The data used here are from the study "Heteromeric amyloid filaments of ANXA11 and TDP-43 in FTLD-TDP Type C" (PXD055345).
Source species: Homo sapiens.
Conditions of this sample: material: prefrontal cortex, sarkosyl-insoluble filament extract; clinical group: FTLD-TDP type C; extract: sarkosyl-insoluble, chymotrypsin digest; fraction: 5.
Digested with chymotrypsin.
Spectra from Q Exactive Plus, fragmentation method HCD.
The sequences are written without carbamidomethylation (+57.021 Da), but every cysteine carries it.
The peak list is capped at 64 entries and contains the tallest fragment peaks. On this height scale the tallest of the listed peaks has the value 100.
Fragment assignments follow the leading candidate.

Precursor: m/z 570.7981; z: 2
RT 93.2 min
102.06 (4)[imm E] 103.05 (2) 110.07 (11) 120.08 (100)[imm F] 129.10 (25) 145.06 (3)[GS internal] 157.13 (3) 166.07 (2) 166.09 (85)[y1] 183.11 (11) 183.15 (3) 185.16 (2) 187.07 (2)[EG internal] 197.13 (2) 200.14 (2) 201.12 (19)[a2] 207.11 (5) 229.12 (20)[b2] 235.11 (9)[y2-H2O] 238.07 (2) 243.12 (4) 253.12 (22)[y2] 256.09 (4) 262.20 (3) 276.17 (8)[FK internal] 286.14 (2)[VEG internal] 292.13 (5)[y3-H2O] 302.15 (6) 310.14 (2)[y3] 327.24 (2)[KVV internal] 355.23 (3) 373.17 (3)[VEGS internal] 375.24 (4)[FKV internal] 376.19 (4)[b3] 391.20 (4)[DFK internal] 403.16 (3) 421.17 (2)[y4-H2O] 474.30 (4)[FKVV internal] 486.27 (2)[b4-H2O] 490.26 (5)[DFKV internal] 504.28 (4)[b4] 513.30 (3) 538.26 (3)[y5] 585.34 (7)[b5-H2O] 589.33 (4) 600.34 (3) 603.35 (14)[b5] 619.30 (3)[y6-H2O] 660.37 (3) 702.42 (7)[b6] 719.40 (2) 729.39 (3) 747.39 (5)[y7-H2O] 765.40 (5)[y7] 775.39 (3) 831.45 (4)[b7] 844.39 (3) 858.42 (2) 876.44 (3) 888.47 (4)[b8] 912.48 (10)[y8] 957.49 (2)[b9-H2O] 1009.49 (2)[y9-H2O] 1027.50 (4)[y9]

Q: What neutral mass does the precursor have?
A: Computed: 1139.582 Da. Method: (m/z − 1.00728) × 2.

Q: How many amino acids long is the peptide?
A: Residues: 10.

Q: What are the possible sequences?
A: LDFKVVEGSF
Conf.: firm

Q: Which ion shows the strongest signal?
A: Ion imm F is the peak at m/z 120.08: the immonium ion of phenylalanine.

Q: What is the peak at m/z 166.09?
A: Peak m/z 166.09 -> y1: the last residue (F), charge 1+.

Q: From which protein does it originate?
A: Rab GDP dissociation inhibitor alpha (GDI1, P31150), residues 100 to 109.

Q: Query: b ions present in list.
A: b2, b3, b4, b5, b6, b7 and b8.